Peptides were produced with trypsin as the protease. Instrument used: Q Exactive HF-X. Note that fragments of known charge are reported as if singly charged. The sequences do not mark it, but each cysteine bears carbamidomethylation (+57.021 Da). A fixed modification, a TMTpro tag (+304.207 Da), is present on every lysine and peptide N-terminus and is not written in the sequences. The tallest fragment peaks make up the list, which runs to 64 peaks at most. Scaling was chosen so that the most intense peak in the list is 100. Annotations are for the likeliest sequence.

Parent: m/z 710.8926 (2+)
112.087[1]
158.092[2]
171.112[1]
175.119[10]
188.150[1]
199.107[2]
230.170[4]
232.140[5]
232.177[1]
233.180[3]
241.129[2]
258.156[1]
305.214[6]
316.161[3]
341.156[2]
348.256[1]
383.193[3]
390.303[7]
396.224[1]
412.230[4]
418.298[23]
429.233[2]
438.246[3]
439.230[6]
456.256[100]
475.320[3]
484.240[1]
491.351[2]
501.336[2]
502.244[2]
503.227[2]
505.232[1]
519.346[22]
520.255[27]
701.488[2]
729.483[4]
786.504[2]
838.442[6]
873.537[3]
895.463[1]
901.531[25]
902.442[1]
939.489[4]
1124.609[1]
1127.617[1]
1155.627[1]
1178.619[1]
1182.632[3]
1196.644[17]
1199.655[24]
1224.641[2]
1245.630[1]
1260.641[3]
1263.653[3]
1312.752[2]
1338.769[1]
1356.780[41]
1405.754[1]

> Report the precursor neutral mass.
Mass (neutral) 1419.771 Da, computed as (m/z − 1.00728) × 2.

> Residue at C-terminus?
Residue: arginine (R).

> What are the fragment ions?
  175.119 y1
  520.255 y4
  902.442 y8
  502.244 y9²⁺
  418.298 b1
  519.346 b2
  729.483 b4
  786.504 b5
  901.531 b6
  158.092 y1-NH3
  258.156 y2-CH4SO
  456.256 y4-CH4SO
  503.227 y4-NH3
  838.442 y8-CH4SO
  939.489 y9-CH4SO
  501.336 b2-H2O
  390.303 a1
  491.351 a2
  701.488 a4
  873.537 a6
  383.193 internal PIGD
  112.087 imm R-NH3
  305.214 whole tag

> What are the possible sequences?
LTPIGDPTM[Oxidation]R [0.99]

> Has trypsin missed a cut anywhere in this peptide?
There are none.

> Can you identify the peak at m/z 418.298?
m/z 418.298 = b1; the first residue (L), charge 1+.

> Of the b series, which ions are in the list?
b1, b2, b4, b5 and b6.